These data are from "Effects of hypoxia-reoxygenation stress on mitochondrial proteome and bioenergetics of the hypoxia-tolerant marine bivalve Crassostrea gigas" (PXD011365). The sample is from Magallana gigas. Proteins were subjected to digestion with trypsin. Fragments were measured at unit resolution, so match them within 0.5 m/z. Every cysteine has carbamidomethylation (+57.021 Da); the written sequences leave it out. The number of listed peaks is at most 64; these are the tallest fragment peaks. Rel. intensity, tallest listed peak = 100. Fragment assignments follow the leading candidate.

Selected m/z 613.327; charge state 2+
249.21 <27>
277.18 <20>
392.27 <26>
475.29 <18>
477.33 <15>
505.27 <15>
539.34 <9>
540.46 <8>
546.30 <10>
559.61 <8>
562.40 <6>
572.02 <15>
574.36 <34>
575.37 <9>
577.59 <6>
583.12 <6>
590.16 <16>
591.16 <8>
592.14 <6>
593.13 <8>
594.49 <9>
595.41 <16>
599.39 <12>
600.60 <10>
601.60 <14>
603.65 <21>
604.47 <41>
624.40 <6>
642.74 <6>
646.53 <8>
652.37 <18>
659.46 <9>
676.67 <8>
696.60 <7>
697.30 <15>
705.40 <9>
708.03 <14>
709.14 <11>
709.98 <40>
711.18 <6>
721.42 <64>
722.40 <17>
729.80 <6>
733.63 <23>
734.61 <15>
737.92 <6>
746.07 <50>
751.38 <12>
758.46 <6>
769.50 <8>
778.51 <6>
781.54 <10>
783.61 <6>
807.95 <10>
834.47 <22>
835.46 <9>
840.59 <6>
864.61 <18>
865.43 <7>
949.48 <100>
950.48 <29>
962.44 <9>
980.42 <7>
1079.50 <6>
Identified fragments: y4 = 475.29, y5 +V = 574.36, y6 +F = 721.42, y7 +L = 834.47, y8 +D = 949.48, b2 +YL = 277.18, b3 +D = 392.27, b4 +L = 505.27, b5 +F = 652.37, b6 +V = 751.38, b7 +N = 865.43, b8 +D = 980.42, b9 +V = 1079.50, b8-H2O = 962.44, a2 = 249.21, a4 = 477.33, a5 = 624.40, prec-H2O++ = 604.47, y5 isotope = 575.37, y6 isotope = 722.40, y7 isotope = 835.46, y8 isotope = 950.48
Peptide: YLDLFVNDVK, 99%
Mods: none | Matched intensity: 51% | Protein match: Glutamate receptor-interacting protein 1 (CGI_10026499, K1S0N3) | Residues: 870-879 | Residues the ladder does not order: Y1-L2